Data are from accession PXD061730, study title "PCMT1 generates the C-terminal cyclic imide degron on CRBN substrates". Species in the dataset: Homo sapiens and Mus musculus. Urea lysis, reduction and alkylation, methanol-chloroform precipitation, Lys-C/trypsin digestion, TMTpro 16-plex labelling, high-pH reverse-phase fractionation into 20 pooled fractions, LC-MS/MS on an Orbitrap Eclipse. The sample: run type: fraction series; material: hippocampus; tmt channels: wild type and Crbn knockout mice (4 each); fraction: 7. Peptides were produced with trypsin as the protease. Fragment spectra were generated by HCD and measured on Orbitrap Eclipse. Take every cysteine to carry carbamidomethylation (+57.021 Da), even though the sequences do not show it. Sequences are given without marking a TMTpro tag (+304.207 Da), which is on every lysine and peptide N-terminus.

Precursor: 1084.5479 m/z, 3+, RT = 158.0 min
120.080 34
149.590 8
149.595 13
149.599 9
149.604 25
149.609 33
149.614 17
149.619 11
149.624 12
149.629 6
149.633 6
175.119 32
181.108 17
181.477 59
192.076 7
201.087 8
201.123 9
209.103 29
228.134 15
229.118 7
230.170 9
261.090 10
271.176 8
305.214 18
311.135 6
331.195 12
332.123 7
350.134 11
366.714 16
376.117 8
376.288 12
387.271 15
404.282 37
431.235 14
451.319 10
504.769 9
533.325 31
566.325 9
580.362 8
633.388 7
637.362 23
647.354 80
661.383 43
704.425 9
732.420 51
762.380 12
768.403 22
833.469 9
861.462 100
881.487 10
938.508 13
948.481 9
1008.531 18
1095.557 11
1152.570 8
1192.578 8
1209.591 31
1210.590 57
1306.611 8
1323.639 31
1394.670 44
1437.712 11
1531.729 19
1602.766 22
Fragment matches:
175.119: y1
387.271: y3
647.354: y5
762.380: y6
948.481: y8
1152.570: y10
1209.591: y11
1323.639: y12
1394.670: y13
1531.729: y14
1602.766: y15
404.282: b1
533.325: b2
661.383: b3
732.420: b4
861.462: b5
1008.531: b6
1095.557: b7
1210.590: b8
1437.712: b10
271.176: y2-NH3
1306.611: y12-NH3
1192.578: b8-H2O
376.288: a1
633.388: a3
704.425: a4
833.469: a5
181.108: int. AH-CO
201.087: int. AE
201.123: int. DL-CO
209.103: int. AH
228.134: int. LN
229.118: int. DL
261.090: int. ME
332.123: int. FSD-H2O
350.134: int. FSD
376.117: int. DME
120.080: imm F
305.214: whole tag
Hits:
- VEQAEFSDLNLVAHANGGFSVDMEVLR (confidence 75%)
- VEQAEFSDLNLVAHANGGFVSDMEVLR (confidence 25%)
The peaks leave doubt about the order of one residue pair.